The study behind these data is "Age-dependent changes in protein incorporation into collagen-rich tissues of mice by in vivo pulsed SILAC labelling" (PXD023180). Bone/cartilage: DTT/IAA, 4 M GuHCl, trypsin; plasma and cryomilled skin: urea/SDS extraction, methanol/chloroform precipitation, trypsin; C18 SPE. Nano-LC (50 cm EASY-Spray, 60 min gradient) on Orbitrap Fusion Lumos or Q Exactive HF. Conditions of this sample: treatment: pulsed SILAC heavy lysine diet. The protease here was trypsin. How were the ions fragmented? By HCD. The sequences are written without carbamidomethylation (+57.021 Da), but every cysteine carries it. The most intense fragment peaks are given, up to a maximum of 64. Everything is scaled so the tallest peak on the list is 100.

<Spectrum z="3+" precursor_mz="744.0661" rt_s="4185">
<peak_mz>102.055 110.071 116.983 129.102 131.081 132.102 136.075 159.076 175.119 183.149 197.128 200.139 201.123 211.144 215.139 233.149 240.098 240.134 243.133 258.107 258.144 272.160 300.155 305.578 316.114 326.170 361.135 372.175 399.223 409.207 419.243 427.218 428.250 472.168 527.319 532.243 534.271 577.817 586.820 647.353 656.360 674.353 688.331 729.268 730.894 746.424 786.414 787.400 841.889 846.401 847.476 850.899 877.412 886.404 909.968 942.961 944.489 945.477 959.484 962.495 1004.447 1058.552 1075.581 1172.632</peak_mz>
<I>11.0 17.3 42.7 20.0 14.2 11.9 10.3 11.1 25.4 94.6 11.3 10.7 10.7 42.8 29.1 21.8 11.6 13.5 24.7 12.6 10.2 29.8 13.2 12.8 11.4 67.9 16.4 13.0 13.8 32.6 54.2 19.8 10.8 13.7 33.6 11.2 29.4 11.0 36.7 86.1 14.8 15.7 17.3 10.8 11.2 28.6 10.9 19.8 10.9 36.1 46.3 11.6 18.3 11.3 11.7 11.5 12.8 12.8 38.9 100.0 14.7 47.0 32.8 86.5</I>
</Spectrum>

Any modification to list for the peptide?
No.

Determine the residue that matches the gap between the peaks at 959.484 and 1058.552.
For a gap of 99.068, the match is valine (V), with residue mass 99.068.

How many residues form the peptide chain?
A total of 20 residues.

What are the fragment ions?
  102.055 imm(E)
  131.081 a2
  159.076 b2
  175.119 y1
  183.149 int(PL-28)
  197.128 int(VP)
  201.123 int(TV)
  211.144 int(PL)
  215.139 int(EL-28)
  240.134 int(EK-18)
  243.133 int(EL)
  258.144 int(EK)
  272.160 b3
  300.155 int(GEL)
  326.170 int(PLD)
  399.223 int(GELV)
  419.243 y3
  427.218 int(PLDT)
  428.250 int(KGEL)
  532.243 b5
  534.271 y4
  577.817 y10-18^2+
  586.820 y10^2+
  647.353 y5
  746.424 y6
  846.401 b8
  847.476 y7
  944.489 y8-18
  945.477 y8-17
  959.484 b9
  962.495 y8
  1058.552 b10
  1075.581 y9
  1172.632 y10

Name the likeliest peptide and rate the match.
SAIMEKGELVPLDTVLDMLR [confident, 99%]

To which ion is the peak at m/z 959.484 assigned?
m/z 959.484 is b9: the first 9 residues (SAIMEKGEL), charge 1+.

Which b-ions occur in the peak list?
b2, b3, b5, b8, b9 and b10.

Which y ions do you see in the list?
y1, y3, y4, y5, y6, y7, y8, y9 and y10.

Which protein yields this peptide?
Adenylate kinase isoenzyme 1 (Ak1, Q9R0Y5), residues 58 to 77.